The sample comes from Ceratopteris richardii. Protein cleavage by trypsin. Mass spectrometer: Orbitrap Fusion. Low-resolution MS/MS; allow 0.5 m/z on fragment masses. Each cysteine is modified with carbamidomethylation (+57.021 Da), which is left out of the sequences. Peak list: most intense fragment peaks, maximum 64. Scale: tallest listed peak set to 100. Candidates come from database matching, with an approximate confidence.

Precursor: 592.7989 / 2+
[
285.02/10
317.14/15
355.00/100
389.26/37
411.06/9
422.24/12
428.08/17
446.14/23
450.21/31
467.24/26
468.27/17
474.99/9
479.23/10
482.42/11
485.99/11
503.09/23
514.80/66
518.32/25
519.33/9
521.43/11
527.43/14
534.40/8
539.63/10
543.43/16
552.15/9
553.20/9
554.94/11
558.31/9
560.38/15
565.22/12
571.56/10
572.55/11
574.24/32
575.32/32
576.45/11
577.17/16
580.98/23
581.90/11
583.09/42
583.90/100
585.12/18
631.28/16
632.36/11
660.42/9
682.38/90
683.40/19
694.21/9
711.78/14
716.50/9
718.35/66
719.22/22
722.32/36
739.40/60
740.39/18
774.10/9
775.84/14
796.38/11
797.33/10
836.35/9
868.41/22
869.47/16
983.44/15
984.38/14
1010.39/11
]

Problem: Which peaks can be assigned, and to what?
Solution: 317.14 = b3, 389.26 = y3, 428.08 = b4-18, 446.14 = b4, 503.09 = b5, 583.90 = parent-18(2+), 682.38 = y6, 683.40 = y6+i, 739.40 = y7, 740.39 = y7+i, 796.38 = b8, 868.41 = y8, 983.44 = y9, 1010.39 = b10

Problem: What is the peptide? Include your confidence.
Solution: SNDEGPPVTLR, almost certain, 99%

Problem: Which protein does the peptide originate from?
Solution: leucine--tRNA ligase (KP509_03G067300, A0A8T2V893), residues 338 to 348.

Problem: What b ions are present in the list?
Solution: b3, b4, b5, b8 and b10.

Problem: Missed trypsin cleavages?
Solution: Missed sites: 0.

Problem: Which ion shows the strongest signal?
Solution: The peak at m/z 583.90 is the ion parent-18(2+), which here means the whole peptide after loss of water.